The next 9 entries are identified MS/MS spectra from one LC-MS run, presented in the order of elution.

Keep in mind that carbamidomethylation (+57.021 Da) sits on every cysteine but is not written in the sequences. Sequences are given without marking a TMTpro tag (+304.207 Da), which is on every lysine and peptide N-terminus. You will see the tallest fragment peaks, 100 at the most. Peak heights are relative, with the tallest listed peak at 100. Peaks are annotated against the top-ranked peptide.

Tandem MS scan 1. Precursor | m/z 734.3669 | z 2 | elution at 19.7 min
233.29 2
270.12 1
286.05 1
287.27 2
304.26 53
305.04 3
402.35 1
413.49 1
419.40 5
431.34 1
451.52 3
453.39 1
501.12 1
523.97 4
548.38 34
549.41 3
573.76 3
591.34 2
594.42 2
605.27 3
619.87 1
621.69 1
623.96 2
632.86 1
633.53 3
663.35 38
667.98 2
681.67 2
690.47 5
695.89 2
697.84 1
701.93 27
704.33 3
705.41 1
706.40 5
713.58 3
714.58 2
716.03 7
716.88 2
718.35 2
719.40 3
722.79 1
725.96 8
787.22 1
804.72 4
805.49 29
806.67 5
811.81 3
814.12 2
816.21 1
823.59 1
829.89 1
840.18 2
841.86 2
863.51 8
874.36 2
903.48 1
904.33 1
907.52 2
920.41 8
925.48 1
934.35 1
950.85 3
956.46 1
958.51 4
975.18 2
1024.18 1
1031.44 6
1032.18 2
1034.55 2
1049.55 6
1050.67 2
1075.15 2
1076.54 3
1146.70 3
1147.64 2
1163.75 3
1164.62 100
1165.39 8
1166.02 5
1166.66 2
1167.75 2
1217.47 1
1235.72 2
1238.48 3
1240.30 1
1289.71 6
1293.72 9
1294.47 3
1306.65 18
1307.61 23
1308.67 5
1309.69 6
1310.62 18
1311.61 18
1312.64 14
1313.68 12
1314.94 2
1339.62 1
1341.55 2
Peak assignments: [(304.26, "y2"), (605.27, "y5"), (805.49, "y7"), (920.41, "y8"), (548.38, "b2"), (663.35, "b3"), (863.51, "b5"), (1164.62, "b8"), (1293.72, "b9"), (1031.44, "y9-H2O"), (1146.70, "b8-H2O"), (549.41, "b2 isotope"), (806.67, "y7 isotope")]
Proposed peptide: NEDSLSVDER [confident]
Protein match: Complement component C6 (C6, E9Q6D8)

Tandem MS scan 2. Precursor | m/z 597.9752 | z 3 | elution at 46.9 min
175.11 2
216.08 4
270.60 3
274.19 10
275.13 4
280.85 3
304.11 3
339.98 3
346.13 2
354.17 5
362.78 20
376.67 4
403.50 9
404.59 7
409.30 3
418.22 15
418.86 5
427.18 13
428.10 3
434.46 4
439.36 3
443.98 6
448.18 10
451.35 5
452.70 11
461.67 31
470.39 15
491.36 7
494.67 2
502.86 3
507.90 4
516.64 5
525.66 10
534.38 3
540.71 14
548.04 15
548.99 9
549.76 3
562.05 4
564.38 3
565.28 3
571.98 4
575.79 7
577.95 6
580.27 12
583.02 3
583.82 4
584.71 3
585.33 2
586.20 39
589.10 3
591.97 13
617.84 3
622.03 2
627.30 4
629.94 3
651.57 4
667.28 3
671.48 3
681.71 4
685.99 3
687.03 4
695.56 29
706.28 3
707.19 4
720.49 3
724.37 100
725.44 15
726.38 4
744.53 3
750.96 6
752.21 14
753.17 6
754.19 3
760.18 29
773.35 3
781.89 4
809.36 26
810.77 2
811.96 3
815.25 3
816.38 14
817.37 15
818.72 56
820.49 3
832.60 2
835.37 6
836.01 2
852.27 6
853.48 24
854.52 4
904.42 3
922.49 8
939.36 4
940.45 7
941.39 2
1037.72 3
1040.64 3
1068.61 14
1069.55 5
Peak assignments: [(175.11, "y1"), (274.19, "y2"), (627.30, "y5"), (724.37, "y6"), (362.78, "y6^2"), (470.39, "y8^2"), (491.36, "b1"), (752.21, "b4"), (853.48, "b5"), (940.45, "b6"), (1068.61, "b7"), (760.18, "b11^2"), (809.36, "b12^2"), (427.18, "y7^2 or b5^2"), (695.56, "b10^2 or b3"), (591.97, "precursor-H2O^3"), (725.44, "y6 isotope"), (753.17, "b4 isotope"), (854.52, "b5 isotope"), (941.39, "b6 isotope"), (1069.55, "b7 isotope")]
Proposed peptide: WGFGTSQPSHEVR [confident]
Protein match: 7-alpha-hydroxycholest-4-en-3-one 12-alpha-hydroxylase (Cyp8b1, O88962)

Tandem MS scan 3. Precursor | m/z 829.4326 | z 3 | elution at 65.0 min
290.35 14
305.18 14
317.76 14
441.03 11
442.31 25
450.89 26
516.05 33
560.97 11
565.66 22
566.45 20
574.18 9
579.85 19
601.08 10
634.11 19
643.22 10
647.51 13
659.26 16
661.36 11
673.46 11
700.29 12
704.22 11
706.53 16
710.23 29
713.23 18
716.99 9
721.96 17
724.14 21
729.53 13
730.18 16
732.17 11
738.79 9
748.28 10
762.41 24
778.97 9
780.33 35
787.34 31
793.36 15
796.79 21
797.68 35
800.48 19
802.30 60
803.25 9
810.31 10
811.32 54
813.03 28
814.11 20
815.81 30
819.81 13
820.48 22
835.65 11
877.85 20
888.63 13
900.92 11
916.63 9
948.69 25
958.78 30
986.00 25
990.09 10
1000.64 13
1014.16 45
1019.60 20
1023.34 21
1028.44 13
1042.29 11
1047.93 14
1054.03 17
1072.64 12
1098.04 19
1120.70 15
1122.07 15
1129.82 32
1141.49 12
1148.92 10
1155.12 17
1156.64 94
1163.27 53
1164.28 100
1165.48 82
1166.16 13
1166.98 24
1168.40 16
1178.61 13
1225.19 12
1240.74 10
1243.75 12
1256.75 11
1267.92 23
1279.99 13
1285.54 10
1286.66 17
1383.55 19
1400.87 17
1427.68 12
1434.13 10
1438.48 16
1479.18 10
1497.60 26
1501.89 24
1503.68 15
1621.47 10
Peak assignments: [(290.35, "y2"), (516.05, "y4"), (948.69, "y5"), (1019.60, "y6"), (1120.70, "y7"), (1267.92, "y8"), (958.78, "y14^2"), (1023.34, "y15^2"), (442.31, "b1"), (700.29, "b3"), (450.89, "b5^2"), (1156.64, "b15^2"), (1014.16, "y15-H2O^2"), (811.32, "b4-H2O")]
Proposed peptide: HEEEAFTAFTAKPEDR [confident]
Protein match: Small ribosomal subunit protein mS34 (Mrps34, Q9JIK9)

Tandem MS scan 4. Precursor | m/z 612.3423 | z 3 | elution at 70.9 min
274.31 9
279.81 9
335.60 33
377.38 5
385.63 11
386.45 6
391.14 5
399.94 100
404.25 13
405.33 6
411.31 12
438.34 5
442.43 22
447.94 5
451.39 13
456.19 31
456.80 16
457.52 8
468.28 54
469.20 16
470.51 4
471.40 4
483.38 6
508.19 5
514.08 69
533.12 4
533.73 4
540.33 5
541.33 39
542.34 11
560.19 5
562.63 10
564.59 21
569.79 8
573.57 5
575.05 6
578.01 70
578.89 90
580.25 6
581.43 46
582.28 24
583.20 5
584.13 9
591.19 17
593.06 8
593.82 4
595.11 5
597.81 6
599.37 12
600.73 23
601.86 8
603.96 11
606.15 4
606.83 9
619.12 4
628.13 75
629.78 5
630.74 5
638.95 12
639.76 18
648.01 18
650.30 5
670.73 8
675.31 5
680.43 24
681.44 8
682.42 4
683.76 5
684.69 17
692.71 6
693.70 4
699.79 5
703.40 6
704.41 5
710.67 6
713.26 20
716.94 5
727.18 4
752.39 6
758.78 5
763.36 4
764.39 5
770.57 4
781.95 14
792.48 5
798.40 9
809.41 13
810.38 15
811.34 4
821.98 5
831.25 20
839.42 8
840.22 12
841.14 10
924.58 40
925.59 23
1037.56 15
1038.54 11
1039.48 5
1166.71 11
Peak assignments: [(274.31, "y2"), (411.31, "y3"), (468.28, "y4"), (581.43, "y5"), (680.43, "y6"), (809.41, "y7"), (924.58, "y8"), (1037.56, "y9"), (1166.71, "y10"), (584.13, "y10^2"), (648.01, "y11^2"), (404.25, "b1"), (541.33, "b2"), (335.60, "b3^2"), (798.40, "b4"), (399.94, "b4^2"), (456.19, "b5^2"), (514.08, "b6^2"), (628.13, "b8^2"), (684.69, "b9^2"), (831.25, "b12^2"), (638.95, "y11-H2O^2"), (469.20, "y4 isotope"), (542.34, "b2 isotope"), (582.28, "y5 isotope"), (681.44, "y6 isotope"), (925.59, "y8 isotope"), (1038.54, "y9 isotope")]
Proposed peptide: VHQEIDEVIGHVR [confident]
Protein match: Cytochrome P450 2D26 (Cyp2d26, Q8CIM7)

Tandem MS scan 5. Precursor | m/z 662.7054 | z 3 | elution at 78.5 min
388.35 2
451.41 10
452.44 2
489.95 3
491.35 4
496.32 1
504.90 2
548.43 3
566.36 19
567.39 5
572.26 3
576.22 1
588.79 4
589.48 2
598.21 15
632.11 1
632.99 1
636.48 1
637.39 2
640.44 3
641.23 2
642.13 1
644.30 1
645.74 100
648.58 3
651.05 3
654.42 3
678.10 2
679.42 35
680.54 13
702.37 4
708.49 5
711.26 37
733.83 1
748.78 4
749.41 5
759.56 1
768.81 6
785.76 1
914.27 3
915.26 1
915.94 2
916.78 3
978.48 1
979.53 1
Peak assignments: [(451.41, "y1"), (566.36, "y2"), (679.42, "y3"), (708.49, "b4"), (489.95, "b7^2"), (598.21, "b9^2"), (654.42, "b10^2"), (711.26, "b11^2"), (548.43, "y2-H2O"), (588.79, "b9-H2O^2"), (645.74, "b10-H2O^2"), (452.44, "y1 isotope"), (567.39, "y2 isotope"), (680.54, "y3 isotope")]
Proposed peptide: TSNTNGVDTILDK [fairly confident]
Protein match: Long-chain fatty acid transport protein 2 (Slc27a2, O35488)

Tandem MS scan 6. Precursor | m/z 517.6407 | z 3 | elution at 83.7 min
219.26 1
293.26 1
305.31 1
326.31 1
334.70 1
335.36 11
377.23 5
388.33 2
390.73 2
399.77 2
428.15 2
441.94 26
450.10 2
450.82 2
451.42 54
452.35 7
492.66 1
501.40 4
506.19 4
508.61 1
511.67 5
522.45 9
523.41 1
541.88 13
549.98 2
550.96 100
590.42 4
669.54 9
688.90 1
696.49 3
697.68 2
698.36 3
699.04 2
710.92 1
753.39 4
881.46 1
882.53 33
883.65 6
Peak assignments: [(451.42, "y1"), (399.77, "y4^2"), (696.49, "b3"), (753.39, "b4"), (377.23, "b4^2"), (450.82, "b5^2"), (550.96, "b7^2"), (882.53, "b5-H2O"), (441.94, "b5-H2O^2"), (541.88, "b7-H2O^2"), (511.67, "precursor-H2O^3"), (452.35, "y1 isotope"), (697.68, "b3 isotope"), (883.65, "b5-H2O isotope")]
Proposed peptide: VEYGFTVK [fairly confident]

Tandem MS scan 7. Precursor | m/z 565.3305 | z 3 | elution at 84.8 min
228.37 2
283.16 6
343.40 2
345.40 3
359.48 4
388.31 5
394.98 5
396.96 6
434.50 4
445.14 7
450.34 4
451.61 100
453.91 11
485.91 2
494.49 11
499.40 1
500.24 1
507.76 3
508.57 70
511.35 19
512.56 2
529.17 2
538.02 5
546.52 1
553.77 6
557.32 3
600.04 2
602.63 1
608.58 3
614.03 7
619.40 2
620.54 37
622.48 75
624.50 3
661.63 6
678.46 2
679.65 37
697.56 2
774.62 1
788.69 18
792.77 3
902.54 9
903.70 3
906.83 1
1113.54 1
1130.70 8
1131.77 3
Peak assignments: [(451.61, "y1"), (679.65, "y3"), (792.77, "y4"), (396.96, "y4^2"), (906.83, "y5"), (453.91, "y5^2"), (538.02, "y7^2"), (620.54, "b2"), (788.69, "b4"), (394.98, "b4^2"), (902.54, "b5"), (508.57, "b6^2"), (1130.70, "b7"), (622.48, "b8^2"), (661.63, "y3-H2O"), (445.14, "y5-H2O^2"), (529.17, "y7-H2O^2"), (903.70, "b5 isotope"), (1131.77, "b7 isotope")]
Proposed peptide: EWPANLDLK [confident]
Protein match: Carbamoyl-phosphate synthase [ammonia], mitochondrial (Cps1, Q8C196)

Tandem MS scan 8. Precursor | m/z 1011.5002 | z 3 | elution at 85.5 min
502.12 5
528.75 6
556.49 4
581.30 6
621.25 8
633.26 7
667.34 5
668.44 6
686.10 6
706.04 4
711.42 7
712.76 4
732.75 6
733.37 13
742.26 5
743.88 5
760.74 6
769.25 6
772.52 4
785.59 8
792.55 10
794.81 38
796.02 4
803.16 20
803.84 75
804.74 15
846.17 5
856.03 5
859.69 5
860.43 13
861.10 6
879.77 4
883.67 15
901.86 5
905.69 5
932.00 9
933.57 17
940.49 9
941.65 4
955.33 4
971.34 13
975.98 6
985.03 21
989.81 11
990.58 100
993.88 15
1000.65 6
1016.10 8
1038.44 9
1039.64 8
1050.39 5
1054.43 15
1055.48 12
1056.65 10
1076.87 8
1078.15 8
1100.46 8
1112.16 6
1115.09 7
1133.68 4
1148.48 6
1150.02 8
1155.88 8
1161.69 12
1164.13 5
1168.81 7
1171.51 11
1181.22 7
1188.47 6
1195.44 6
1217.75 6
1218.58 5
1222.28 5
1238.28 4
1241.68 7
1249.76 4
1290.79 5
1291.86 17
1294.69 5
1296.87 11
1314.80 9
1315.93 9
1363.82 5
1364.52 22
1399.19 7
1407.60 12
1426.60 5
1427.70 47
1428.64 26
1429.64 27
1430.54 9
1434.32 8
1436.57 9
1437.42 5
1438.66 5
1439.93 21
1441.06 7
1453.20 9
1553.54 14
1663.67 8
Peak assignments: [(883.67, "y5"), (940.49, "y6"), (1054.43, "y7"), (1314.80, "y9"), (803.84, "y12^2"), (581.30, "b2"), (792.55, "b4"), (1427.70, "b9"), (933.57, "b13^2"), (989.81, "b14^2"), (1291.86, "b20^2"), (1296.87, "y9-H2O"), (1294.69, "b8-H2O"), (941.65, "y6 isotope"), (1055.48, "y7 isotope"), (1315.93, "y9 isotope"), (1428.64, "b9 isotope")]
Proposed peptide: EFPNPEM[Oxidation]FDPGHFLNGNGNFK [confident]
Protein match: Cytochrome P450 2C29 (Cyp2c29, Q64458)

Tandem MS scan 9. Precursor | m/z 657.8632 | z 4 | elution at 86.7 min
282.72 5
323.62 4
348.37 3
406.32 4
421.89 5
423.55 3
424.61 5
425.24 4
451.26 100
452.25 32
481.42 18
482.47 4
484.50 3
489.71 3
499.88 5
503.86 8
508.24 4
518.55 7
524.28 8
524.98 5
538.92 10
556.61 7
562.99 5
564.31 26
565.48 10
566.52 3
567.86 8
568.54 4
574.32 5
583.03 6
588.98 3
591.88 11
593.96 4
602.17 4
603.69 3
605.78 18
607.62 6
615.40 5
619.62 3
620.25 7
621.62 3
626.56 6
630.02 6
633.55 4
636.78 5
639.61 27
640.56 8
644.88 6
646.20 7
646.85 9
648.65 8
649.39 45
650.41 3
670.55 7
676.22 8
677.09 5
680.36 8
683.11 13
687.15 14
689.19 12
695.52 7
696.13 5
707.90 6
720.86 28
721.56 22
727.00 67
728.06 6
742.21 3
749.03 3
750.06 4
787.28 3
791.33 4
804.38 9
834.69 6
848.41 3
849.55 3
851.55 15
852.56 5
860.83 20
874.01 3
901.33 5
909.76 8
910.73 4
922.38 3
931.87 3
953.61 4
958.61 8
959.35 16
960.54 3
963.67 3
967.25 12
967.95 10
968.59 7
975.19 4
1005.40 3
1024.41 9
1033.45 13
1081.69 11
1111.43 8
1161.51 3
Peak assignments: [(451.26, "y1"), (564.31, "y2"), (695.52, "y3"), (676.22, "y9^2"), (727.00, "y10^2"), (620.25, "b3"), (848.41, "b5"), (481.42, "b6^2"), (639.61, "b9^2"), (804.38, "b12^2"), (860.83, "b13^2"), (967.95, "b15^2"), (1033.45, "b16^2"), (687.15, "b10-H2O^2"), (851.55, "b13-H2O^2"), (909.76, "y5 or b14^2"), (452.25, "y1 isotope"), (565.48, "y2 isotope")]
Proposed peptide: DAEEVISQTIDTIVDMIK [confident]
Protein match: Collagen alpha-1(VI) chain (Col6a1, Q04857)

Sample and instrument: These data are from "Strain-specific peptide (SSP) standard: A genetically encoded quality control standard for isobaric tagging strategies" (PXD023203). The sample is from Mus musculus. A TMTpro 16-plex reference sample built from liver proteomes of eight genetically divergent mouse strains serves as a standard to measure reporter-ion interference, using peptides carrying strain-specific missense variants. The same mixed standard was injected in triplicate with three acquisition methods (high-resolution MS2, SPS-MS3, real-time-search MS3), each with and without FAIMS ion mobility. Recorded for this sample: material: liver; mixed channels: liver from 8 mouse strains (129S1/SvImJ, A/J, C57BL/6J, CAST/EiJ, NOD/ShiLtJ, NZO/HlLtJ, PWK/PhJ, WSB/EiJ). Cleaved with trypsin. MS instrument: Orbitrap Eclipse | fragmentation: CID. Expect fragment mass errors of up to 0.5 m/z.